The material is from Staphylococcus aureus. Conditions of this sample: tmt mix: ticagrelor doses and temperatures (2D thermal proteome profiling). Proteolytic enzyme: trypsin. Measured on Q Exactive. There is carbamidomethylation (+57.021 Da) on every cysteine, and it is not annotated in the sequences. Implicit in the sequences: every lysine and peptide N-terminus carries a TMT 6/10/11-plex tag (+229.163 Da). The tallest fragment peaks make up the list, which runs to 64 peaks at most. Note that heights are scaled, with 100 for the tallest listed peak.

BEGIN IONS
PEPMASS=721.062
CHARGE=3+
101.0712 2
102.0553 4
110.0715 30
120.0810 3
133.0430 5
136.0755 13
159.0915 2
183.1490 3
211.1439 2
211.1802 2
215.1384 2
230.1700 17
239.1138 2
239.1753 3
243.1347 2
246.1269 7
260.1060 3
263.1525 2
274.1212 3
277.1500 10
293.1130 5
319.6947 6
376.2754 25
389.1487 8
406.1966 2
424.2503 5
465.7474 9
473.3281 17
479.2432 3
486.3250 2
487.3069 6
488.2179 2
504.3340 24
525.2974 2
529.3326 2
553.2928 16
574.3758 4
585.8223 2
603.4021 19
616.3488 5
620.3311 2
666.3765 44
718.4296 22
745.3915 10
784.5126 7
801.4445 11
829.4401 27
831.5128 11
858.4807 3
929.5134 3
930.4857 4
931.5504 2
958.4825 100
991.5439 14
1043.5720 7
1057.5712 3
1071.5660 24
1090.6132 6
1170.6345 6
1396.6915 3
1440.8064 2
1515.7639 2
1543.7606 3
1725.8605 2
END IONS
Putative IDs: {"GHELYEIVCLDVQK": "near certain"}
Mods: only the fixed ones
Elemental formula: C91[13C]8H159N21[15N]2O28S
Calculated mass: 2160.1655 Da
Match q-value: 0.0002
Species: Staphylococcus aureus
Measured neutral mass: 2160.164 Da
Order taken from the database: G1-H2
Ions assigned:
mz,ion
101.0712,imm(Q)
102.0553,imm(E)
110.0715,imm(H)
133.0430,imm(C(cam))
136.0755,imm(Y)
215.1384,int(EL-28)
230.1700,cleaved tag
243.1347,int(EL)
246.1269,int(CL-28)
260.1060,int(VC)
274.1212,int(CL)
277.1500,b3^2
293.1130,int(YE)
376.2754,y1
389.1487,int(CLD)
406.1966,int(ELY)
424.2503,b2
486.3250,y2-18
487.3069,y2-17
488.2179,int(VCLD)
504.3340,y2
525.2974,a3
553.2928,b3
585.8223,b8^2
603.4021,y3
666.3765,b4
718.4296,y4
801.4445,a5
829.4401,b5
831.5128,y5
930.4857,a6
958.4825,b6
991.5439,y6
1043.5720,a7
1071.5660,b7
1090.6132,y7
1170.6345,b8